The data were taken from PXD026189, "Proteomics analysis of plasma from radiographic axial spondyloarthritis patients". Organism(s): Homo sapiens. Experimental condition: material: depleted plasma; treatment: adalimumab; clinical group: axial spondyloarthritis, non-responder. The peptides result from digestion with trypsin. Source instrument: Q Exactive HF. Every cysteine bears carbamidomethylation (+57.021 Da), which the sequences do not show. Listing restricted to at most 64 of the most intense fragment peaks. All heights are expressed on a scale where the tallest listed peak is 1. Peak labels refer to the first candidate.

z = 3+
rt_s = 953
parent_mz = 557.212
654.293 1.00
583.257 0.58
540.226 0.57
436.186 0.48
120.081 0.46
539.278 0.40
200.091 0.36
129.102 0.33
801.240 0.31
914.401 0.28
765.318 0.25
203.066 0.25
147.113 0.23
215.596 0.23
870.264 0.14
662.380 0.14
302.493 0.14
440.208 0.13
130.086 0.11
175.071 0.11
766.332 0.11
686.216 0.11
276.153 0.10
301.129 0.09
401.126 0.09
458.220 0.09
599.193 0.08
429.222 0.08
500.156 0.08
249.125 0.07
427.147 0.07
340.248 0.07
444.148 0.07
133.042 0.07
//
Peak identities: 654.293 (y5) | 583.257 (y4) | 436.186 (y3) | 120.081 (immonium F) | 129.102 (y1-H2O) | 801.240 (b7) | 765.318 (y6-NH3) | 203.066 (b2) | 147.113 (y1) | 870.264 (b8-H2O) | 130.086 (y1-NH3) | 175.071 (a2) | 686.216 (b6) | 276.153 (y2) | 401.126 (b7^2+) | 500.156 (b4) | 133.042 (immonium C(cam))
Candidates, best first: {"SDCHGEDSQAFCEK": "99%"}
Modifications: only the fixed ones
Chemical formula: C65H96N20O28S2
Monoisotopic mass: 1668.6144 Da
Matched intensity: 61%
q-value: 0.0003
Protein match: Alpha-2-macroglobulin (A2M, P01023)
Precursor neutral mass: 1668.614 Da
Residues the ladder does not order: S1-D2, C3-H4, G5-E6, S8-Q9